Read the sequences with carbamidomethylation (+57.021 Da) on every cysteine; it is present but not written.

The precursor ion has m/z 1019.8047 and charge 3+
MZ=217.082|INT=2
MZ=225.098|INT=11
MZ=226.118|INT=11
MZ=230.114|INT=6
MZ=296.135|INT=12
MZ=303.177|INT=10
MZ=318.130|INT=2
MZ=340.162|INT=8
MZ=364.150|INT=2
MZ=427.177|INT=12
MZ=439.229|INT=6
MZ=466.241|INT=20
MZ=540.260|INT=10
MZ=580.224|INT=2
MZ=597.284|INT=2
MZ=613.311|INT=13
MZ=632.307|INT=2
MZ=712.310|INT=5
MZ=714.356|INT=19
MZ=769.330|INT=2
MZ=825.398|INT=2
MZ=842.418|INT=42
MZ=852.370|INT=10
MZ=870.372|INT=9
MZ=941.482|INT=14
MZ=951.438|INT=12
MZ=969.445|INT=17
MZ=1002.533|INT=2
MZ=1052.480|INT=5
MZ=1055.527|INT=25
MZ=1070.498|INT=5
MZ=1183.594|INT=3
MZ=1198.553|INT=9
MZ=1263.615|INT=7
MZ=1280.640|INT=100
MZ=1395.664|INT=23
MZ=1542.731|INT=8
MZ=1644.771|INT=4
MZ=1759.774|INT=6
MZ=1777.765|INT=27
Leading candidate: SHAMLGDGTVTQTDTFDPQNVQTFYQR
Certainty: 0.99
Modified residues: none | Chemical formula: C131H197N37O46S | Mass error: -0.4 ppm | Backbone bonds with an ion: 22 of 26 | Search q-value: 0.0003 | Measured neutral mass: 3056.392 Da | Residues whose order the peaks leave open: S1-H2, T13-T15, Q26-R27
Annotated peaks:
MZ=217.082|INT=2 "int(TD)"
MZ=225.098|INT=11 "b2"
MZ=226.118|INT=11 "int(PQ)"
MZ=230.114|INT=6 "int(TQ)"
MZ=296.135|INT=12 "b3"
MZ=303.177|INT=10 "y2"
MZ=318.130|INT=2 "int(TDT)"
MZ=340.162|INT=8 "int(PQN)"
MZ=364.150|INT=2 "int(DTF)"
MZ=427.177|INT=12 "b4"
MZ=439.229|INT=6 "int(PQNV)"
MZ=466.241|INT=20 "y3"
MZ=540.260|INT=10 "b5"
MZ=580.224|INT=2 "none"
MZ=597.284|INT=2 "b6"
MZ=613.311|INT=13 "y4"
MZ=632.307|INT=2 "y10-NH3 2+"
MZ=712.310|INT=5 "b7"
MZ=714.356|INT=19 "y5"
MZ=769.330|INT=2 "b8"
MZ=825.398|INT=2 "y6-NH3"
MZ=842.418|INT=42 "y6"
MZ=852.370|INT=10 "b9-H2O"
MZ=870.372|INT=9 "b9"
MZ=941.482|INT=14 "y7"
MZ=951.438|INT=12 "b10-H2O"
MZ=969.445|INT=17 "b10"
MZ=1002.533|INT=2 "none"
MZ=1052.480|INT=5 "b11-H2O"
MZ=1055.527|INT=25 "y8"
MZ=1070.498|INT=5 "b11"
MZ=1183.594|INT=3 "y9"
MZ=1198.553|INT=9 "b12"
MZ=1263.615|INT=7 "y10-NH3"
MZ=1280.640|INT=100 "y10"
MZ=1395.664|INT=23 "y11"
MZ=1542.731|INT=8 "y12"
MZ=1644.771|INT=4 "none"
MZ=1759.774|INT=6 "b17-H2O"
MZ=1777.765|INT=27 "b17"

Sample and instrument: The analysed material came from Nitrososphaera viennensis EN76. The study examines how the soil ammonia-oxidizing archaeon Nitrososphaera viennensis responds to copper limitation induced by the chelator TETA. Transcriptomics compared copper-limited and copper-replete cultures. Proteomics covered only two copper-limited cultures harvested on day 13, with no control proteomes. The sample: strain: EN76; material: cells; treatment: copper limitation (TETA chelator); time: 13 days; extract: TRIzol protein extract. Protease for the digest: trypsin. Instrument used: Q Exactive Plus. Fragment m/z values are singly charged equivalents where a charge could be assigned, and as recorded otherwise.